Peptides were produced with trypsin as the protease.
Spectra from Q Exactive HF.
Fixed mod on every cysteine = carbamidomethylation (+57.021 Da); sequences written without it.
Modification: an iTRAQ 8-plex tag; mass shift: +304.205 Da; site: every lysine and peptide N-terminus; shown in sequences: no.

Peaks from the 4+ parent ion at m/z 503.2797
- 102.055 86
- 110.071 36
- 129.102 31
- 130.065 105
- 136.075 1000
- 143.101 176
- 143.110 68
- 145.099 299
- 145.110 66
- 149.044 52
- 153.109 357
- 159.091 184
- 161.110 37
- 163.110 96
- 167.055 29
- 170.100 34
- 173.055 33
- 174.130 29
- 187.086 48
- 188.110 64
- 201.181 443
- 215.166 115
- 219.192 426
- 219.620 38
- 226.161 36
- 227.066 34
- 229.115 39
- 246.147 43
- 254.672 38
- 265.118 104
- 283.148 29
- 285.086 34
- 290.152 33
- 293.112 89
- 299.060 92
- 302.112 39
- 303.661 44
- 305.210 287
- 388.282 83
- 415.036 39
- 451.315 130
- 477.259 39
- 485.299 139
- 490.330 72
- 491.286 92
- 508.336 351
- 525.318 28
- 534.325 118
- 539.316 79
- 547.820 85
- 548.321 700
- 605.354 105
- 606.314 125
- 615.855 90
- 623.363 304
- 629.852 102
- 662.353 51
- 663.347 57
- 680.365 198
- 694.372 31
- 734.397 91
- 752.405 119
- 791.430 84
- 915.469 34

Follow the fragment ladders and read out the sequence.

The precursor's neutral mass is 2009.090 Da, given m/z 503.2797 and charge 4+.

Reading from the C-terminal end, the y series starts at water plus a proton (19.018):
y1 451.315: +432.297 = K(+304.21)
y2 508.336: +57.021 = G
y3 623.363: +115.027 = D
y4 752.405: +129.042 = E
y5 915.469: +163.064 = Y
Final y -> MH+: 1094.63 = a gap, not read here

b ladder from the N-terminus, baseline proton = 1.007:
b1 491.286: +490.279 = W with the terminal +304.21
b2 606.314: +115.028 = D

Joining the ladders at b 606.314 and y 915.469: 489.32 = perhaps G + K(+304.21) (order unknown)

The steps fix WD[489.32]YEDGK, where a mass stands for residues that they leave open.

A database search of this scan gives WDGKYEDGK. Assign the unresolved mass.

GK[iTRAQ8plex] accounts for the 489.32 gap (calc. 489.322).
Its calculated mass is 2009.099 Da, and the precursor gives 2009.090.

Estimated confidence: very strong, 99%
What each peak is:
- y1, 451.315
- y1^2, 226.161
- y2, 508.336
- y2^2, 254.672
- y3, 623.363
- y4, 752.405
- y5, 915.469
- b1, 491.286
- b2, 606.314
- b4^2, 548.321
- b5^2, 629.852
- b6^2, 694.372
- y2-H2O, 490.330
- y3-H2O, 605.354
- y4-H2O, 734.397
- b4-H2O^2, 539.316
- internal-DG, 173.055
- internal-YE-CO, 265.118
- internal-YE, 293.112
- imm E, 102.055
- imm Y, 136.075
- imm W, 159.091
- cleaved tag, 305.210